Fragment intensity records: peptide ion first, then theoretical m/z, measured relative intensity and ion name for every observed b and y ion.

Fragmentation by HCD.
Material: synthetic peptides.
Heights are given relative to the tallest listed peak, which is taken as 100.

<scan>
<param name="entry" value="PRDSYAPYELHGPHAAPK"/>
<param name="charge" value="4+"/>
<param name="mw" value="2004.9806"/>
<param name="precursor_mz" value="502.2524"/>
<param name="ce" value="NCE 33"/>
<mz_values>147.113 185.098 228.614 244.166 254.161 262.153 310.145 310.679 315.203 339.190 345.664 369.188 386.240 394.190 407.212 407.720 439.563 456.220 463.242 464.262 475.722 528.783 610.315 619.283 658.841 677.373 690.321 694.359 742.352 814.432 927.516 950.437 1056.558 1079.479 1219.622</mz_values>
<intensity_values>17 2 3 67 6 2 7 2 14 8 6 6 7 10 4 23 69 38 1 13 1 21 49 100 64 40 83 4 3 25 8 2 6 1 2</intensity_values>
<annotation>"y1" "b3++" "b4++" "y2" "b2" "y5++" "b5++" "y6++" "y3" "y7++" "b6++" "b3" "y4" "b7++" "y11+++" "y8++" "y12+++" "b4" "y13+++" "y9++" "b8++" "y10++" "y11++" "b5" "y12++" "y7" "b6" "y13++" "b13++" "y8" "y9" "b8" "y10" "b9" "y11"</annotation>
</scan>

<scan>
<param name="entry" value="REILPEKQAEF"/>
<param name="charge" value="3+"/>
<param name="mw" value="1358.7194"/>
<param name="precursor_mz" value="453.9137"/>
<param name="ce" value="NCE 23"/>
<mz_values>166.086 256.663 286.151 295.129 305.190 399.235 424.711 497.788 512.319 533.306 597.828 609.372 622.320 738.414 751.362 848.415 866.509</mz_values>
<intensity_values>61 3 2 1 1 61 41 4 100 14 50 1 7 12 5 30 3</intensity_values>
<annotation>"y1" "b4++" "b2" "y2" "b5++" "b3" "y7++" "b8++" "b4" "b9++" "b10++" "b5" "y5" "b6" "y6" "y7" "b7"</annotation>
</scan>

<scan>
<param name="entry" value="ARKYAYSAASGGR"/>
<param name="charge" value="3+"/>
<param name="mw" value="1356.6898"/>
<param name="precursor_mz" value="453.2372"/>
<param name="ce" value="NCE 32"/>
<mz_values>175.119 188.601 224.119 228.146 232.140 260.156 289.162 295.674 356.240 376.194 377.206 420.722 447.231 456.240 491.759 518.268 590.341 605.300 753.404 768.363 840.436 911.473</mz_values>
<intensity_values>9 2 2 3 2 1 19 4 2 66 15 6 100 7 4 46 16 52 8 5 4 3</intensity_values>
<annotation>"y1" "y4++" "y5++" "b2" "y2" "b4++" "y3" "b5++" "b3" "y4" "b6++" "b7++" "y5" "b8++" "b9++" "y6" "b5" "y7" "b6" "y8" "b7" "b8"</annotation>
</scan>

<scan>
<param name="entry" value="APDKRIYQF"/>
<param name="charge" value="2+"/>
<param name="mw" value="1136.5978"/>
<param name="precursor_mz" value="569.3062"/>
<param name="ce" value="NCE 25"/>
<mz_values>166.086 169.097 284.124 294.145 412.219 422.737 427.748 457.208 485.261 486.767 533.788 568.320 681.404 726.393 844.468 854.488 969.515 972.526 1066.568</mz_values>
<intensity_values>14 9 18 11 3 3 24 6 19 100 98 6 13 10 26 20 28 9 5</intensity_values>
<annotation>"y1" "b2" "b3" "y2" "b4" "b7++" "y6++" "y3" "y7++" "b8++" "y8++" "b5" "b6" "y5" "b7" "y6" "y7" "b8" "y8"</annotation>
</scan>

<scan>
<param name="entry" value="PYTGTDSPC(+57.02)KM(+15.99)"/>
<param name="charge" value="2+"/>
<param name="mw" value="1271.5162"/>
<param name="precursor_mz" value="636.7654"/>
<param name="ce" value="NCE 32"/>
<mz_values>166.053 261.123 294.148 362.171 419.193 454.179 506.707 520.240 551.232 554.242 588.239 635.267 638.264 722.299 753.291 819.352 854.338 911.360 979.383 1012.407 1107.478 1175.471</mz_values>
<intensity_values>31 100 37 34 8 13 2 5 86 2 6 20 54 14 18 3 15 53 9 99 5 32</intensity_values>
<annotation>"y1" "b2" "y2" "b3" "b4" "y3" "y9++" "b5" "y4" "b10++" "y10++" "b6" "y5" "b7" "y6" "b8" "y7" "y8" "b9" "y9" "b10" "y10"</annotation>
</scan>

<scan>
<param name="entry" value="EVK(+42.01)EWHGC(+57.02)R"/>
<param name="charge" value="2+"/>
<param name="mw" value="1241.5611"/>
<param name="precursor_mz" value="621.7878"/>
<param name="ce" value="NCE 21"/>
<mz_values>175.119 392.171 399.224 507.732 529.230 557.267 715.309 844.352 851.405 1014.457</mz_values>
<intensity_values>10 51 9 100 44 18 43 47 20 29</intensity_values>
<annotation>"y1" "y3" "b3" "y7++" "y4" "y8++" "y5" "y6" "b6" "y7"</annotation>
</scan>

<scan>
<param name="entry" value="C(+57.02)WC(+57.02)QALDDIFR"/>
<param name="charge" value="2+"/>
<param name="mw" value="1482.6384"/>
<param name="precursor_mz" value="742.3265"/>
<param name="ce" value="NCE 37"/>
<mz_values>175.119 322.187 347.117 435.271 507.148 550.298 665.325 778.409 849.446 977.505 1137.536 1323.615</mz_values>
<intensity_values>34 19 41 65 24 65 34 47 72 40 100 4</intensity_values>
<annotation>"y1" "y2" "b2" "y3" "b3" "y4" "y5" "y6" "y7" "y8" "y9" "y10"</annotation>
</scan>